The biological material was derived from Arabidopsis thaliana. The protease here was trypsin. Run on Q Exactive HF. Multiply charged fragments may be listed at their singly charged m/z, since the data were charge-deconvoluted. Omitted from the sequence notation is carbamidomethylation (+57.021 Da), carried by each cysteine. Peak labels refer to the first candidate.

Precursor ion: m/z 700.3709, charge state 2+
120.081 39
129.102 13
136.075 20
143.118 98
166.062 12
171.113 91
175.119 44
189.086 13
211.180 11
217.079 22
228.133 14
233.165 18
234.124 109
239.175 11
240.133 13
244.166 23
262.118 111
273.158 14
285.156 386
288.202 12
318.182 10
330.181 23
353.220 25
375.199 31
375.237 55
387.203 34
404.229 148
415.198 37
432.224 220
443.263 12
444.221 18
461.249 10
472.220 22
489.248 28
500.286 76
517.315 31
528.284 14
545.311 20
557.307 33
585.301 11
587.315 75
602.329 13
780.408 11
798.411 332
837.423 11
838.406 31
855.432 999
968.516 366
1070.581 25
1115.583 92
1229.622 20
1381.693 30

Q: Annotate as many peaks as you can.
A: [(120.08, "imm. F"), (143.12, "a2"), (171.11, "b2"), (175.12, "y1"), (228.13, "IN internal"), (234.12, "NF-CO internal"), (262.12, "NF internal"), (285.16, "b3"), (288.20, "y2"), (318.18, "FIG internal"), (375.24, "y3"), (404.23, "a4"), (415.20, "b4-NH3"), (432.22, "b4"), (517.32, "a5"), (528.28, "b5-NH3"), (545.31, "b5"), (585.30, "b6-NH3"), (587.32, "y5"), (602.33, "b6"), (798.41, "y7"), (837.42, "y8-H2O"), (838.41, "y8-NH3"), (855.43, "y8"), (968.52, "y9"), (1115.58, "y10"), (1229.62, "y11")]

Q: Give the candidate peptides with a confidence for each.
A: GINFIGPNPDSIR
Confidence: 0.99

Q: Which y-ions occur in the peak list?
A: y1, y2, y3, y5, y7, y8, y9, y10 and y11.